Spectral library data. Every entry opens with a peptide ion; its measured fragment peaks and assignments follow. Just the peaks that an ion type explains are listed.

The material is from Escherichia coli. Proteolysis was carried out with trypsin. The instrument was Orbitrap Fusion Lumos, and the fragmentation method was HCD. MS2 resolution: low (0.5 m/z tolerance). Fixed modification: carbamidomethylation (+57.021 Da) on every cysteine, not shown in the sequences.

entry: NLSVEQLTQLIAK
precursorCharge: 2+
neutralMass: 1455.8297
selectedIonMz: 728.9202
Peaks
129.1 29% <y1-H2O+>
147.2 21% <y1+>
200.2 100% <a2+>
211.2 19% <b2-NH3+>
218.2 23% <y2+>
297.1 48% <b3-H2O+>
315.2 19% <b3+>
444.2 23% <y4+>
673.4 27% <y6+>
786.4 20% <y7+>
914.5 14% <y8+>
1043.5 16% <y9+>
1229.7 23% <y11+>
1230.7 15% <y11+ iso1>
Assignment confidence: 99%

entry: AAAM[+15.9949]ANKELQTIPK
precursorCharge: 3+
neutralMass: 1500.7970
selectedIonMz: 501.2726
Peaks
115.1 38% <a2+>
129.1 39% <y1-H2O+>
143.1 38% <b2+>
147.2 21% <y1+>
214.1 17% <b3+>
226.2 24% <y2-H2O+>
244.2 100% <y2+>
357.3 9% <y3+>
571.4 9% <y10++>
803.3 30% <b8+>
804.3 14% <b8+ iso1>
Assignment confidence: 99%

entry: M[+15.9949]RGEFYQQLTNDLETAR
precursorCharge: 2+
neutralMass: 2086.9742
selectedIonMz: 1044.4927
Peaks
136.1 16% <imm(Y)>
175.3 52% <y1+>
246.1 14% <y2+>
330.2 16% <y3-NH3+>
347.2 32% <y3+>
589.3 100% <y5+>
590.3 24% <y5+ iso1>
704.3 11% <y6+>
818.4 11% <y7+>
864.4 11% <y14++>
919.4 21% <y8+>
1032.5 19% <y9+>
1160.6 18% <y10+>
1288.6 11% <y11+>
Assignment confidence: 99%